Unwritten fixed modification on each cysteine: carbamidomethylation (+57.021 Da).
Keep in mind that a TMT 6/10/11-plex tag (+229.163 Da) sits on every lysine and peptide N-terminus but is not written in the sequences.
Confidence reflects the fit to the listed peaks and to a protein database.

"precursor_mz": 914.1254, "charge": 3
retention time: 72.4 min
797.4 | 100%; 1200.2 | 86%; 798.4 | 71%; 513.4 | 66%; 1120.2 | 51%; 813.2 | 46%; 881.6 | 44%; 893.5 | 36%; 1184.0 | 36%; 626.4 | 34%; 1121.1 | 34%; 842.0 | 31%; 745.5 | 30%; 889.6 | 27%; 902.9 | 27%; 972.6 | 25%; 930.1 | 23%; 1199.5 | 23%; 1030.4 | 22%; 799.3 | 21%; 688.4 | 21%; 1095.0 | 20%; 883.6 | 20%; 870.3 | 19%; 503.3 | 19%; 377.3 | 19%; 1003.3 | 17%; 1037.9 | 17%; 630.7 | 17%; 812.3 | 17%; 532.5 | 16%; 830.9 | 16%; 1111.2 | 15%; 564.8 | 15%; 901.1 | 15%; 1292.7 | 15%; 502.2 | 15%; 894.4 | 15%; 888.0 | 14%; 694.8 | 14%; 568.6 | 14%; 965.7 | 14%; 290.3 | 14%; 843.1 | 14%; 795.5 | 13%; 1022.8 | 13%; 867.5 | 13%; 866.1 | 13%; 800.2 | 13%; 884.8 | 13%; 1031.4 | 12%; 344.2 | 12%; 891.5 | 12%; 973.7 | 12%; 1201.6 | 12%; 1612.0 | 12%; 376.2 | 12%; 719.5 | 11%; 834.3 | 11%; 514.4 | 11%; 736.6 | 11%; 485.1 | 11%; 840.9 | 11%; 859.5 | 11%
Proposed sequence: IPLEDIPEDDDECSAWLHK (99%)
Modified residues: only the fixed ones; Elemental formula: C115[13C]8H188N26[15N]2O40S; Precursor mass error: +2.8 ppm; Intensity explained: 26%; Backbone bonds with an ion: 10 of 18; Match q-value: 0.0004; Protein: 1-acyl-sn-glycerol-3-phosphate acyltransferase delta (AGPAT4, Q9NRZ5); Location: 258-276; Taxon: Homo sapiens; Neutral mass: 2739.354 Da
Fragment ions: y1 376.2, y2 513.4, y3 626.4, y4 812.3, y5 883.6, y10 2+ 745.5, y12 2+ 867.5, y14 2+ 972.6, y15 2+ 1030.4, y18 2+ 1199.5, b5 797.4, y4-NH3 795.5, y2 iso1 514.4

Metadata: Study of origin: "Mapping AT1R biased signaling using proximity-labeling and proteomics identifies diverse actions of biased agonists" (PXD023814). The sample under study is from Homo sapiens. The sample: material: cells (streptavidin-enriched proximity-labeled proteins); genotype: doxycycline-inducible AT1R-APEX overexpression; extract: biotin-streptavidin enrichment; method: TMT multiplexed labeling, Orbitrap. The peptides come from proteins digested with trypsin. Fragment ions were generated by CID. Fragment masses are of low resolution, good to about 0.5 m/z.